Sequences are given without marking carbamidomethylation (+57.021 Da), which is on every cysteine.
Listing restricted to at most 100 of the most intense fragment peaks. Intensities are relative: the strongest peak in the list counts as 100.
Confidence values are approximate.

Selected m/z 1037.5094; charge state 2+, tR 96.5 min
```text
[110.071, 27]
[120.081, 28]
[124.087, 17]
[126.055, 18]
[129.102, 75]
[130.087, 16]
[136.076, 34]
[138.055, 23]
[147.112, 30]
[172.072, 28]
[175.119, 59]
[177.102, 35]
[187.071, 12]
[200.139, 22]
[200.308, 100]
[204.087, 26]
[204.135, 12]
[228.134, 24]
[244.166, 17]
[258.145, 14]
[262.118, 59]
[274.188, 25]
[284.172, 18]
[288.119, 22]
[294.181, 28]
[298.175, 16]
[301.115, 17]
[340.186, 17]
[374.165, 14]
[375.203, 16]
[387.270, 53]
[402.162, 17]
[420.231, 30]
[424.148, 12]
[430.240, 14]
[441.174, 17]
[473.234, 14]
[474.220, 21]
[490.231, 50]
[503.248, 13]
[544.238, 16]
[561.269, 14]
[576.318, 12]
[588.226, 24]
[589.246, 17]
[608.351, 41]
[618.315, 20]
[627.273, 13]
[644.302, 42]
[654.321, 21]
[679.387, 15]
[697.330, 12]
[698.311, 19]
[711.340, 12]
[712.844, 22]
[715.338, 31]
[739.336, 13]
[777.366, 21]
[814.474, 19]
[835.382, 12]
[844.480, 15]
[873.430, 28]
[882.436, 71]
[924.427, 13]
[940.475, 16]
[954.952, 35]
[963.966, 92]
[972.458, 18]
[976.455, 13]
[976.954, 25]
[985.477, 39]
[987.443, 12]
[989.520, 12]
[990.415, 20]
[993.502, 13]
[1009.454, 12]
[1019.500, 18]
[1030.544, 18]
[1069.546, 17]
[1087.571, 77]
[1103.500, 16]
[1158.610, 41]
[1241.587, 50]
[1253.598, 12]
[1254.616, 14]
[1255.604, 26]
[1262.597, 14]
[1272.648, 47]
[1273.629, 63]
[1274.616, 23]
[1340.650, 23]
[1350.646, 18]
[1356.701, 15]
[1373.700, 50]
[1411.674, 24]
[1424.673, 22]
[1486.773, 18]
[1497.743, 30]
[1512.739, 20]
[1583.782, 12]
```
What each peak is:
mz,ion
175.119,y1 +R
274.188,y2 +V
387.270,y3 +I
814.474,y7
1030.544,y9 +TD
1087.571,y10 +G
1158.610,y11 +A
1272.648,y12 +N
1373.700,y13 +T
1486.773,y14 +L
172.072,b1 +[Carbamyl]-Q
301.115,b2 +E
402.162,b3 +T
588.226,b5 +GE
987.443,b9
1069.546,y10-H2O
1255.604,y12-NH3
441.174,b4-H2O
374.165,a3
288.119,internal ETG
Rank 1: [Carbamyl]-QETGELTNAGTDNEAIIVR (prob. 90%)
Chemical formula: C84H140N26O35 | Calculated monoisotopic mass: 2072.9974 Da | Intensity explained: 23% | Backbone bonds with an ion: 13 of 18 | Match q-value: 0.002 | Protein match: Uncharacterized protein (GEV33_010524, A0A8J6HDV0) | Measured neutral mass: 2073.004 Da | Order not fixed by the main ion series: G4-E5, T11-D12, N13-I16

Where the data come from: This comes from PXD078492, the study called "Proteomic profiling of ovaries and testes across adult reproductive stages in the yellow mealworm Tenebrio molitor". Sample from Tenebrio molitor. Experimental condition: material: ovary; time: 1 days post-eclosion. Digestion: trypsin. The measurements used Q Exactive HF as the mass spectrometer and HCD for fragmentation.